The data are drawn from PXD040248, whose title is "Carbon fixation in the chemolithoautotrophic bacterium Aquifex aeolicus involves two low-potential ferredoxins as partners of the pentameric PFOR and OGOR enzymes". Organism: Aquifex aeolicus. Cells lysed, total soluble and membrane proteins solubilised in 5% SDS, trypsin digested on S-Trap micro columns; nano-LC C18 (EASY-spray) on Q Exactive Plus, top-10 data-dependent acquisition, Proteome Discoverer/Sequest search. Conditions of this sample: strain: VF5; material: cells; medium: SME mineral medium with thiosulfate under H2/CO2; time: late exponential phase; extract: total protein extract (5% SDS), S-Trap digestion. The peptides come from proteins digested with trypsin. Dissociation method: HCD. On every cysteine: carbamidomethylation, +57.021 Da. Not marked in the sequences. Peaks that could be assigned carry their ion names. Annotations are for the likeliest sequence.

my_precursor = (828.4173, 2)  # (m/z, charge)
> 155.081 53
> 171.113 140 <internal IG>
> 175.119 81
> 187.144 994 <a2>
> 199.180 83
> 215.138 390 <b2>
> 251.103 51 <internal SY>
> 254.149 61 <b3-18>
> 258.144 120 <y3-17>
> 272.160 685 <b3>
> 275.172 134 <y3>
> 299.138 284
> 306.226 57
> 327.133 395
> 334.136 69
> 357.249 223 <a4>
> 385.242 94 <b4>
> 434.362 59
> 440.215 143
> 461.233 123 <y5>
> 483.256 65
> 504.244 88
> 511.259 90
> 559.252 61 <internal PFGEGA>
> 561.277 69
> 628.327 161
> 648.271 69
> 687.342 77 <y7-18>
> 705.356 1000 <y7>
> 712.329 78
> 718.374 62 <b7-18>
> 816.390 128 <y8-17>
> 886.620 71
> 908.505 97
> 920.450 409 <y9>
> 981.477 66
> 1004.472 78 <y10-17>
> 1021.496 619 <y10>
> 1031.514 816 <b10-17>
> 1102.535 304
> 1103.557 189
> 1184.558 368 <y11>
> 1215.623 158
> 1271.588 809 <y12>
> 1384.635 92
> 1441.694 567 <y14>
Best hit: TIGLSYTSQPFGEGAK
Est. probability: 99%
Other possibilities: nothing close
Modified residues: none
Chemical formula: C74H114N18O25
Monoisotopic mass: 1654.8203 Da
Intensity explained: 74%
Taxon: Aquifex aeolicus
Order not shown by the fragments: T1-I2, S8-Q9, P10-F11, G12-E13, G14-K16